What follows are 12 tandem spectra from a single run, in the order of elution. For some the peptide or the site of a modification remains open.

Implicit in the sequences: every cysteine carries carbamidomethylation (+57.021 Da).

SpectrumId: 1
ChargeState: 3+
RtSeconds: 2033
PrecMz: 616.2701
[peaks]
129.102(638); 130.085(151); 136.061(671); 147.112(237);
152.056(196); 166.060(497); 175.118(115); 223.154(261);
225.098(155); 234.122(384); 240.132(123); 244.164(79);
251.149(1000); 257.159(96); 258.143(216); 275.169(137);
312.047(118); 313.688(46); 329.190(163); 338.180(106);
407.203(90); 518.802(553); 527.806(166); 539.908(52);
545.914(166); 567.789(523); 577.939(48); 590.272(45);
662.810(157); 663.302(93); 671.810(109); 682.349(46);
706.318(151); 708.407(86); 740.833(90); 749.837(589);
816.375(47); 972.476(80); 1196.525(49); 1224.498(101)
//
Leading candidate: IHSS[+79.9663]PSADRPEGEEQK
Estimated confidence: 85%
Other candidates: IHSSPS[+79.9663]ADRPEGEEQK - 15%
The fragments leave the site open.
Mass error: -0.5 ppm | Species: Rattus norvegicus
Fragment annotation for the leading candidate: 129.102 y1-H2O | 130.085 y1-NH3 | 147.112 y1 | 223.154 a2 | 225.098 HS internal | 251.149 b2 | 257.159 y2-H2O | 258.143 y2-NH3 | 275.169 y2 | 338.180 b3 | 407.203 b4-H3PO4 | 590.272 y5 | 662.810 y12-H2O++ | 663.302 y12-NH3++ | 671.810 y12++ | 706.318 y13-H3PO4++ | 749.837 y14-H3PO4++ | 816.375 y7 | 972.476 y8

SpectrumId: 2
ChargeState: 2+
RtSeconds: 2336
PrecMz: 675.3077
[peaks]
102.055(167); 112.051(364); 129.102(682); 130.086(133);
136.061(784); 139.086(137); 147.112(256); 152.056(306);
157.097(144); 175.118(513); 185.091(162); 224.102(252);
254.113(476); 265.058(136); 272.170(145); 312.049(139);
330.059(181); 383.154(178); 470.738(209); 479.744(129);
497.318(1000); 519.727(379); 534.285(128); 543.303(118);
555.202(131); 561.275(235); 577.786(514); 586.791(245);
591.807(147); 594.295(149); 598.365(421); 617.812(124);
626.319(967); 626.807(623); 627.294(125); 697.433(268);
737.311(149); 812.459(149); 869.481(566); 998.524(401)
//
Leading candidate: S[+79.9663]PSEGDVTPPKR
Estimated confidence: 50%
Other candidates: SPS[+79.9663]EGDVTPPKR - 50%
The fragments leave the site open.
Fragment annotation for the leading candidate: 102.055 imm E | 157.097 PS-CO internal | 175.118 y1 | 185.091 PS internal | 254.113 b3-H3PO4 | 265.058 b2 | 383.154 b4-H3PO4 | 497.318 y4 | 555.202 b6-H3PO4 | 591.807 y11++ | 598.365 y5 | 626.319 prec-H3PO4++ | 697.433 y6 | 812.459 y7 | 869.481 y8 | 998.524 y9

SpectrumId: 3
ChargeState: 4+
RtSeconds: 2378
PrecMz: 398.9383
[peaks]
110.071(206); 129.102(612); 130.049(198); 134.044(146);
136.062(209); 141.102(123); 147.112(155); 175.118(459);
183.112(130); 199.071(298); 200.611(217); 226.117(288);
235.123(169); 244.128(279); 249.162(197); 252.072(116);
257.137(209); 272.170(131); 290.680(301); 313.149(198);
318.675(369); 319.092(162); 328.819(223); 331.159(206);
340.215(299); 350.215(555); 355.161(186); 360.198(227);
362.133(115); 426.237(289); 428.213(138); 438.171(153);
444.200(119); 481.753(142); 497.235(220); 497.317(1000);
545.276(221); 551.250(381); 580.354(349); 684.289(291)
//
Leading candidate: DKSPSEGDVT[+79.9663]PPKR
Estimated confidence: 99%
Other candidates: none
Mass error: -0.1 ppm
Fragment annotation: 175.118 y1 | 226.117 b2-H2O | 244.128 b2 | 249.162 y4++ | 290.680 y5-H3PO4++ | 313.149 b3-H2O | 331.159 b3 | 340.215 y6-H3PO4++ | 426.237 y8-H3PO4++ | 428.213 b4 | 497.235 b5-H2O | 497.317 y4 | 580.354 y5-H3PO4

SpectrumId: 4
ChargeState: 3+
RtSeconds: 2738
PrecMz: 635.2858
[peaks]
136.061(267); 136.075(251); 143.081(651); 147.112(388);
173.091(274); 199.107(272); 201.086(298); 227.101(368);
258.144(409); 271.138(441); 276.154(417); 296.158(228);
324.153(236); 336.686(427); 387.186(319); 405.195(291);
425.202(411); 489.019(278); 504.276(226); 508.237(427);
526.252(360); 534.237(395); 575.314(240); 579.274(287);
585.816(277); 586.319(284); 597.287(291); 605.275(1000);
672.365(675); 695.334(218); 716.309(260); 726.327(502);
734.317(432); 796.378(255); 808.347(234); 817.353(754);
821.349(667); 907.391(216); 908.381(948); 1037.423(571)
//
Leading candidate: AAQPPTETAESSQAEEEK at M+1
Estimated confidence: 90%
Other candidates: none
Fragment annotation: 143.081 b2 | 147.112 y1 | 258.144 y2-H2O | 271.138 b3 | 276.154 y2 | 296.158 PPT internal | 387.186 y3-H2O | 405.195 y3 | 425.202 PPTE internal | 526.252 PPTET internal | 534.237 y4 | 597.287 PPTETA internal | 605.275 y5 | 695.334 b7 | 716.309 y6-NH3 | 796.378 b8 | 808.347 y15-NH3++ | 907.391 y8

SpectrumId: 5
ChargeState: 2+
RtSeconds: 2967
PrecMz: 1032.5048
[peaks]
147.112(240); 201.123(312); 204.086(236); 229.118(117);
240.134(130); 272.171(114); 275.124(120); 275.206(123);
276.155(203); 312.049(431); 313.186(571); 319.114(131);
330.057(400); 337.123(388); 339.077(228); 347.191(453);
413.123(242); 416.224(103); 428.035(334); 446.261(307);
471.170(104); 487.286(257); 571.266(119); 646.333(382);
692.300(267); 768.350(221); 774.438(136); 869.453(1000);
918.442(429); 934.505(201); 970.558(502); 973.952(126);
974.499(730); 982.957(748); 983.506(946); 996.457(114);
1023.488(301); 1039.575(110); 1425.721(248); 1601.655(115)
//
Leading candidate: EVPSKEEQS[+79.9663]PVKAEVAEK
Estimated confidence: 90%
Other candidates: none
Mass error: +6.1 ppm | Species: Rattus norvegicus
Fragment annotation: 147.112 y1 | 201.123 a2 | 229.118 b2 | 276.155 y2 | 313.186 PSK internal | 347.191 y3 | 446.261 y4 | 571.266 PSKEE internal | 646.333 y6 | 774.438 y7 | 869.453 y16-H3PO4++ | 918.442 y16++ | 970.558 y9 | 983.506 prec-H3PO4++ | 996.457 b9-H3PO4 | 1023.488 prec-H2O++ | 1039.575 y10-H3PO4 | 1425.721 y13-H3PO4

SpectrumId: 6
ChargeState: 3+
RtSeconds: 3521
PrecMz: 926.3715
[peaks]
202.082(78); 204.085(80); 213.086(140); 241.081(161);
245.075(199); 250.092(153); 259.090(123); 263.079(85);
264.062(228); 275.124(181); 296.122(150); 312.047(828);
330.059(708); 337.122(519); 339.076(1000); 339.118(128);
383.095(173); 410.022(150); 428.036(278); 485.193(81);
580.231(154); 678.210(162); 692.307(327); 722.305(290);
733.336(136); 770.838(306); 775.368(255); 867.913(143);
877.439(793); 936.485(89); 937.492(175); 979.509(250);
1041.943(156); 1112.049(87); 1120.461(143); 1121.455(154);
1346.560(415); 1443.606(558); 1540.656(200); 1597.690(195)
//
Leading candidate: NST[+79.9663]PSEPDSGQGPPPEEEEGEEEAAK
Estimated confidence: 80%
Other candidates: none
Fragment annotation: 202.082 b2 | 383.095 b3 | 678.210 b6-H2O | 722.305 y13++ | 733.336 y7 | 770.838 y14++ | 1120.461 y10 | 1121.455 y10 M+1 | 1346.560 y12 | 1443.606 y13 | 1540.656 y14 | 1597.690 y15

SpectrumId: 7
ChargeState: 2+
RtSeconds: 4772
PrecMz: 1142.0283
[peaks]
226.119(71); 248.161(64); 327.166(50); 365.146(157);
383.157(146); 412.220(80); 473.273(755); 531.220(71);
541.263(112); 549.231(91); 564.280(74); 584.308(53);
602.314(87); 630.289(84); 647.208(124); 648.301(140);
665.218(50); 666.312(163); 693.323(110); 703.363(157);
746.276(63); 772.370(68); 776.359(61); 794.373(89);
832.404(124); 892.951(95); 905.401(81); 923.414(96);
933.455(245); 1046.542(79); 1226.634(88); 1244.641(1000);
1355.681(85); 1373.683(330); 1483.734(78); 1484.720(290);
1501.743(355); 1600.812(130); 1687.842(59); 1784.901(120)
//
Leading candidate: ETST[+79.9663]PSVQEPTLTETEPQTK
Estimated confidence: 40%
Other candidates: ETS[+79.9663]TPSVQEPTLTETEPQTK - 30%; ET[+79.9663]STPSVQEPTLTETEPQTK - 15%
The fragments leave the site open.
Species: Rattus norvegicus
Fragment annotation for the leading candidate: 226.119 PQ internal | 248.161 y2 | 327.166 PQT internal | 412.220 PSVQ internal | 473.273 y4 | 541.263 PSVQE internal | 584.308 y5-H2O | 602.314 y5 | 665.218 b6-H2O | 703.363 y6 | 832.404 y7 | 892.951 y16++ | 933.455 y8 | 1046.542 y9 | 1226.634 y11-H2O | 1244.641 y11 | 1355.681 y12-H2O | 1373.683 y12 | 1483.734 y13-H2O | 1484.720 y13-NH3 | 1501.743 y13 | 1600.812 y14 | 1687.842 y15 | 1784.901 y16

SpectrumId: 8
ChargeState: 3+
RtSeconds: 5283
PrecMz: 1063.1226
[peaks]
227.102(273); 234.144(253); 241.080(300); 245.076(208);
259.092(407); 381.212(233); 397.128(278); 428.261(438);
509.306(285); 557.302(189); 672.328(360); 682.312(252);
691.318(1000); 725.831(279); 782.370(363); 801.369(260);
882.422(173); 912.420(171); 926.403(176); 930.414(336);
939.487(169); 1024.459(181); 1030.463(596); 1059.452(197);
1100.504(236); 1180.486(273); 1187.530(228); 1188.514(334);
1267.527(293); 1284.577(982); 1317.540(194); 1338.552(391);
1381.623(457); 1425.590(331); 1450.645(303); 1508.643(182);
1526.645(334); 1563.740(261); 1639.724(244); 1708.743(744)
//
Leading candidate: TDATDGRDYNASASTIS[+79.9663]PPSSMEEDKFSK
Estimated confidence: 99%
Other candidates: none
Mass error: +3.9 ppm | Species: Rattus norvegicus
Fragment annotation: 234.144 y2 | 241.080 EE-H2O internal | 245.076 ED internal | 259.092 EE internal | 381.212 y3 | 509.306 y4 | 682.312 y12-H2O++ | 691.318 y12++ | 725.831 y13-H3PO4++ | 782.370 y14-H3PO4++ | 882.422 y7 | 1030.463 prec-H3PO4+++ | 1100.504 y9 | 1180.486 b11 | 1187.530 y10 | 1267.527 b12 | 1284.577 y11 | 1338.552 b13 | 1381.623 y12 | 1425.590 b14 | 1450.645 y26++ | 1508.643 b15-H2O | 1526.645 b15 | 1563.740 y14-H3PO4 | 1639.724 b16 | 1708.743 b17-H3PO4

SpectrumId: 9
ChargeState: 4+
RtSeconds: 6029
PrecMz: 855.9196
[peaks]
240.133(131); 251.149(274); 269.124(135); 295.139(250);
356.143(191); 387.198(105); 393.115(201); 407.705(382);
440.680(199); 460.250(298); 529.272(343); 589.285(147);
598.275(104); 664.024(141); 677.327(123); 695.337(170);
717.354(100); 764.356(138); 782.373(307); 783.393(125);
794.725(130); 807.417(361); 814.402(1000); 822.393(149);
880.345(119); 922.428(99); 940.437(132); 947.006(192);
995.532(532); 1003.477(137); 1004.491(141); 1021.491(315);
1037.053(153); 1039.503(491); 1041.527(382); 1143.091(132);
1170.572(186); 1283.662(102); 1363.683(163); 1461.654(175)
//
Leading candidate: EKSPPDQSAVPNT[+79.9663]PPSTPVKLEGGLPQEPTSR
Estimated confidence: 90%
Other candidates: none
Mass error: -3.4 ppm | Species: Rattus norvegicus
Fragment annotation: 240.133 b2-H2O | 393.115 PNT[+79.9663] internal | 407.705 y7++ | 460.250 y4 | 664.024 y19+++ | 717.354 y6 | 764.356 b7-H2O | 782.373 b7 | 794.725 y22+++ | 814.402 y7 | 922.428 b9-H2O | 940.437 b9 | 947.006 y18++ | 995.532 y19++ | 1021.491 b10-H2O | 1037.053 y20-H3PO4++ | 1039.503 b10 | 1041.527 y10 | 1170.572 y11 | 1283.662 y12

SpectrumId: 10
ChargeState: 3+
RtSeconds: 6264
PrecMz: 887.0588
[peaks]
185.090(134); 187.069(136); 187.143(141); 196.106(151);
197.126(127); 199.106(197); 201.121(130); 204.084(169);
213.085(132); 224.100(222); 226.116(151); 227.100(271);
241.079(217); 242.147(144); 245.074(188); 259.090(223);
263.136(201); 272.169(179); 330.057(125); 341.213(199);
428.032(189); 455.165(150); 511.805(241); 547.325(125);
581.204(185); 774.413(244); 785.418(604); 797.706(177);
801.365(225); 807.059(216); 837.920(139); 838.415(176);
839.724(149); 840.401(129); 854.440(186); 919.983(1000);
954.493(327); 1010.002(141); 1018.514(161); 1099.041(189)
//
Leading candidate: TS[+79.9663]PCQS[+79.9663]PTAPEYSAPSLPIRPSR
Estimated confidence: 75%
Other candidates: T[+79.9663]SPCQS[+79.9663]PTAPEYSAPSLPIRPSR - 10%
The fragments leave the site open.
Species: Rattus norvegicus
Fragment annotation for the leading candidate: 511.805 y9++ | 547.325 y10++ | 785.418 y14++ | 797.706 y21+++ | 919.983 y17++ | 954.493 y18-H3PO4++ | 1018.514 y19-H3PO4++

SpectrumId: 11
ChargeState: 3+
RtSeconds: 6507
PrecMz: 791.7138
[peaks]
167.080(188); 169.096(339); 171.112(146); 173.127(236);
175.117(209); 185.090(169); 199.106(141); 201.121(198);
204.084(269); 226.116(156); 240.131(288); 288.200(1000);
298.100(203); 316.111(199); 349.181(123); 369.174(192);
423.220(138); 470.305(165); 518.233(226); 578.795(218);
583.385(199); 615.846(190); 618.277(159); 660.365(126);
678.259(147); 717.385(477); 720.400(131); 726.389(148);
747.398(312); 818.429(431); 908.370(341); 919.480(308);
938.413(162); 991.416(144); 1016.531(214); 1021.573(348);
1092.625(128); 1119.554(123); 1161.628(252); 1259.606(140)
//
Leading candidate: TVIRLPS[+79.9663]GSGAAS[+79.9663]PTTGSAVDIR
Estimated confidence: 50%
Other candidates: TVIRLPSGS[+79.9663]GAAS[+79.9663]PTTGSAVDIR - 45%
The fragments leave the site open.
Species: Rattus norvegicus
Fragment annotation for the leading candidate: 171.112 AV internal | 173.127 a2 | 175.117 y1 | 199.106 PT internal | 201.121 b2 | 288.200 y2 | 470.305 b4 | 578.795 y12-H3PO4++ | 583.385 b5 | 660.365 y6 | 717.385 y7 | 818.429 y8 | 919.480 y9 | 1016.531 y10 | 1021.573 b11-H3PO4 | 1119.554 b11 | 1259.606 b13-H3PO4

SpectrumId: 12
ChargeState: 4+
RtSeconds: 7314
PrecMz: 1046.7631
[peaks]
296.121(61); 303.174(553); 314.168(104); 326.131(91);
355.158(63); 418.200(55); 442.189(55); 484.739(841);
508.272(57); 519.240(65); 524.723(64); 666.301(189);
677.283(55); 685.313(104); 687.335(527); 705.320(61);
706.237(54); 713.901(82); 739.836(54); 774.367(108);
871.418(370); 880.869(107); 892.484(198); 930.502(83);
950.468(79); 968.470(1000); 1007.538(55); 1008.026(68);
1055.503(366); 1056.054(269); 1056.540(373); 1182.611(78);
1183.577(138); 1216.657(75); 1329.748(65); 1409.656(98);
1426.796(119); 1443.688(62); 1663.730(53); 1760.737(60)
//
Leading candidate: LEAPPPPNLGSGLGTKPLPPYPTEPSS[+79.9663]PEQSPPSPATDQR
Estimated confidence: 80%
Other candidates: LEAPPPPNLGSGLGTKPLPPYPTEPS[+79.9663]SPEQSPPSPATDQR - 10%
The fragments leave the site open.
Fragment annotation for the leading candidate: 303.174 y2 | 314.168 b3 | 355.158 PEQ internal | 418.200 y3 | 442.189 PEQS internal | 484.739 y9++ | 508.272 b5 | 685.313 PPYPTE internal | 687.335 y6 | 706.237 PSS[+79.9663]PEQ internal | 739.836 y14-H3PO4++ | 774.367 y7 | 871.418 y8 | 880.869 y16++ | 950.468 y9-H2O | 968.470 y9 | 1055.503 y10 | 1409.656 y13 | 1760.737 y16

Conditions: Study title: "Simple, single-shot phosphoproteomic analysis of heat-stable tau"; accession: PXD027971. Species listed for the study: Macaca mulatta and Rattus norvegicus. The digest was prepared with trypsin. Recorded on Q Exactive.